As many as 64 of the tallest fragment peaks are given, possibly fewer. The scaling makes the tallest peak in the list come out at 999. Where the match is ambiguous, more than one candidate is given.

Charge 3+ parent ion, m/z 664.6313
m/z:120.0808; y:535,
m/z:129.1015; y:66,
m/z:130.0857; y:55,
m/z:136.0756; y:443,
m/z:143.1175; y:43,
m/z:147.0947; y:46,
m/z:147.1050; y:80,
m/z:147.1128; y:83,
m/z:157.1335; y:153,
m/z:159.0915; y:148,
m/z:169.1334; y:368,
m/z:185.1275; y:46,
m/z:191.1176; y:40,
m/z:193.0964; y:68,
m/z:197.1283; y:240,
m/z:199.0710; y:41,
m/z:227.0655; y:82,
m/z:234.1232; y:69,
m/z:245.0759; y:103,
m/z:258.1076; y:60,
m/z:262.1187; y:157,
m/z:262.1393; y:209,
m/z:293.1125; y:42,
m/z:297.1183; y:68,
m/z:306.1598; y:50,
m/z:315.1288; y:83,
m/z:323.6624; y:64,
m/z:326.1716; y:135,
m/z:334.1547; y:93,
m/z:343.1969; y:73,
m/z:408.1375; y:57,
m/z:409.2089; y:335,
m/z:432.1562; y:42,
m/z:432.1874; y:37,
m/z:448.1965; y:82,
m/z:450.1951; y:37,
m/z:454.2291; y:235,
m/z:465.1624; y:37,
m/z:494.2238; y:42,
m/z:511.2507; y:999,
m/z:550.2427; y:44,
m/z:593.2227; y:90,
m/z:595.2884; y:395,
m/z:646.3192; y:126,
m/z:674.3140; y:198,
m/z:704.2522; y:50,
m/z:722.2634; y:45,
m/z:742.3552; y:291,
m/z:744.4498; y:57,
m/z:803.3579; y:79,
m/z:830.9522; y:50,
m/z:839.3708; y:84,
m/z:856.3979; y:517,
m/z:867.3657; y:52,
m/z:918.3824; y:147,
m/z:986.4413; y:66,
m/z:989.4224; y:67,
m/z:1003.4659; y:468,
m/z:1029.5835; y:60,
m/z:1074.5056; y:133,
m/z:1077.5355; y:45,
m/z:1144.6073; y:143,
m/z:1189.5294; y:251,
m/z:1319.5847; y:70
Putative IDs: {"[+26.0157]-AVEQGYEDAFNFWFDK": 0.85, "anything else": 0.15}
Calculated monoisotopic mass: 1990.8737 Da; Precursor mass error: -0.8 ppm; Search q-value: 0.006; Organism: Saccharomyces cerevisiae; Neutral mass: 1990.872 Da; Residues whose order the peaks leave open: A1-V2
Assigned peaks:
m/z:120.0808; y:535; id:Imm-F,
m/z:129.1015; y:66; id:y1-H2O,
m/z:130.0857; y:55; id:y1-NH3,
m/z:136.0756; y:443; id:Imm-Y,
m/z:143.1175; y:43; id:unknown,
m/z:147.0947; y:46; id:unknown,
m/z:147.1050; y:80; id:unknown,
m/z:147.1128; y:83; id:y1,
m/z:157.1335; y:153; id:unknown,
m/z:159.0915; y:148; id:Imm-W,
m/z:169.1334; y:368; id:a2,
m/z:185.1275; y:46; id:unknown,
m/z:191.1176; y:40; id:unknown,
m/z:193.0964; y:68; id:unknown,
m/z:197.1283; y:240; id:b2,
m/z:199.0710; y:41; id:unknown,
m/z:227.0655; y:82; id:internal-ED-H2O,
m/z:234.1232; y:69; id:internal-FN-CO,
m/z:245.0759; y:103; id:internal-ED,
m/z:258.1076; y:60; id:internal-EQ,
m/z:262.1187; y:157; id:internal-FN,
m/z:262.1393; y:209; id:y2,
m/z:293.1125; y:42; id:internal-YE,
m/z:297.1183; y:68; id:internal-EQG-H2O,
m/z:306.1598; y:50; id:internal-FW-CO,
m/z:315.1288; y:83; id:internal-EQG,
m/z:323.6624; y:64; id:unknown,
m/z:326.1716; y:135; id:b3,
m/z:334.1547; y:93; id:internal-FW,
m/z:343.1969; y:73; id:unknown,
m/z:408.1375; y:57; id:internal-YED,
m/z:409.2089; y:335; id:y3,
m/z:432.1562; y:42; id:unknown,
m/z:432.1874; y:37; id:unknown,
m/z:448.1965; y:82; id:internal-NFW,
m/z:450.1951; y:37; id:unknown,
m/z:454.2291; y:235; id:b4,
m/z:465.1624; y:37; id:internal-GYED,
m/z:494.2238; y:42; id:b5-NH3,
m/z:511.2507; y:999; id:b5,
m/z:550.2427; y:44; id:unknown,
m/z:593.2227; y:90; id:unknown,
m/z:595.2884; y:395; id:y4,
m/z:646.3192; y:126; id:a6,
m/z:674.3140; y:198; id:b6,
m/z:704.2522; y:50; id:unknown,
m/z:722.2634; y:45; id:unknown,
m/z:742.3552; y:291; id:y5,
m/z:744.4498; y:57; id:unknown,
m/z:803.3579; y:79; id:b7,
m/z:830.9522; y:50; id:unknown,
m/z:839.3708; y:84; id:y6-NH3,
m/z:856.3979; y:517; id:y6,
m/z:867.3657; y:52; id:unknown,
m/z:918.3824; y:147; id:b8,
m/z:986.4413; y:66; id:y7-NH3,
m/z:989.4224; y:67; id:b9,
m/z:1003.4659; y:468; id:y7,
m/z:1029.5835; y:60; id:unknown,
m/z:1074.5056; y:133; id:y8,
m/z:1077.5355; y:45; id:unknown,
m/z:1144.6073; y:143; id:unknown,
m/z:1189.5294; y:251; id:y9,
m/z:1319.5847; y:70; id:unknown

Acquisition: Organism: Saccharomyces cerevisiae. Sample conditions: material: recombinant Sgo1 (350-590) with Ycg1 (6-932, delta 499-555)-Brn1 (384-529); treatment: BS3 crosslinking; extract: gel band, trypsin digest. Proteins were cut into peptides with trypsin. The spectra were recorded on Orbitrap Fusion Lumos.